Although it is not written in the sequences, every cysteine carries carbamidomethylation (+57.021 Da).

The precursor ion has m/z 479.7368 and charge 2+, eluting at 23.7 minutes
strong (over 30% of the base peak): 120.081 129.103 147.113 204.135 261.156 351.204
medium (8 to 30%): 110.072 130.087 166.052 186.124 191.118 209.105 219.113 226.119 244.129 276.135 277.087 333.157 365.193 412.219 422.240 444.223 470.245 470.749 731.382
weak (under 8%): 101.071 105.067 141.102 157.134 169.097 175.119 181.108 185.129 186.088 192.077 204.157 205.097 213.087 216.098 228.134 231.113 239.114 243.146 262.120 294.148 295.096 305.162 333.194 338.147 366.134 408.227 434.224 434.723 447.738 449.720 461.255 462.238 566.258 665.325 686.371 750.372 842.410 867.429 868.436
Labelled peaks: 147.113: y1, 294.148: y2, 750.372: y6, 444.223: y7(2+), 209.105: b2, 338.147: b3, 219.113: b4(2+), 566.258: b5, 665.325: b6, 129.103: y1-H2O, 130.087: y1-NH3, 686.371: y6-CH4SO, 412.219: y7-CH4SO(2+), 181.108: a2, 447.738: prec-CH4SO(2+), 110.072: imm. H
Assignment: AHEVEVM(+15.99)K 99%
Formula: C40H67N11O14S | Theoretical neutral mass: 957.4590 Da | Share of listed intensity explained: 28% | Bond coverage: 7 of 7 | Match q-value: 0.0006 | Protein's organism: Gallus gallus | Measured neutral mass: 957.459 Da | Residues whose order the peaks leave open: none

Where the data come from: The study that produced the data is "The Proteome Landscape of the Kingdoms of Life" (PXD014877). The peptides come from proteins digested with trypsin. Measured on Q Exactive (HCD).